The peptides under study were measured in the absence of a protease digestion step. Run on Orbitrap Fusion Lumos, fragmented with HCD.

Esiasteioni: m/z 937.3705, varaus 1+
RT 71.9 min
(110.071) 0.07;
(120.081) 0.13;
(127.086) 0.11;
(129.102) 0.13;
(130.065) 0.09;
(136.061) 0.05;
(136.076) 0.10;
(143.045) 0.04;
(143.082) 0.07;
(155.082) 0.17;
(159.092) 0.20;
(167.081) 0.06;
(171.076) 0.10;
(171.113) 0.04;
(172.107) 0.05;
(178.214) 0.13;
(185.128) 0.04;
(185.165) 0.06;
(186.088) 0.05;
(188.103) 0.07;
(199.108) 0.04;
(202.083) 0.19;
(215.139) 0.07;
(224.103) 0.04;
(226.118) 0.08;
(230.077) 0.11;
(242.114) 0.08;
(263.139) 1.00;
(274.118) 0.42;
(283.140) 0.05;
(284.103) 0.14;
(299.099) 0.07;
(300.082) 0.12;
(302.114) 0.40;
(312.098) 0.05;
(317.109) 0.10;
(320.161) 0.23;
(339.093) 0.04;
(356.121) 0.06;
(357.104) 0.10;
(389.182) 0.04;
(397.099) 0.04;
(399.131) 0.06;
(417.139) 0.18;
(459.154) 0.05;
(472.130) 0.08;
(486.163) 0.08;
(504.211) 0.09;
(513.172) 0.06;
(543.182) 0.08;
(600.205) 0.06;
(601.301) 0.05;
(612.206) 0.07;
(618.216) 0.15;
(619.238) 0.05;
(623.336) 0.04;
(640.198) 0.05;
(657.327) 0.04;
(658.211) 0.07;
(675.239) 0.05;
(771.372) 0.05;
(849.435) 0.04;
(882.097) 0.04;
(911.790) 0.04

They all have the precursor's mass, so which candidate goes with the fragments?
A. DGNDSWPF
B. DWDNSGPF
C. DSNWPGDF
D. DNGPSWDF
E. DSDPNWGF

B, which is DWDNSGPF. b and y ions that find a matching peak: 2 for A, 6 for B, 1 for C, 1 for D and 0 for E.

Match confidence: confident
Matched peaks:
m/z 263.139: y2
m/z 274.118: a2
m/z 302.114: b2
m/z 320.161: y3
m/z 159.092: imm W
m/z 202.083: NS internal
m/z 417.139: b3
m/z 155.082: GP internal
m/z 618.216: b5
m/z 120.081: imm F
m/z 127.086: GP-CO internal
m/z 230.077: DN internal
m/z 317.109: DNS internal
m/z 504.211: y5-NH3
m/z 242.114: SGP internal
m/z 299.099: DNS-H2O internal
m/z 658.211: b6-NH3
m/z 600.205: b5-H2O
m/z 513.172: b4-H2O
m/z 619.238: y6-NH3
m/z 675.239: b6
m/z 224.103: SGP-H2O internal
m/z 389.182: y4-H2O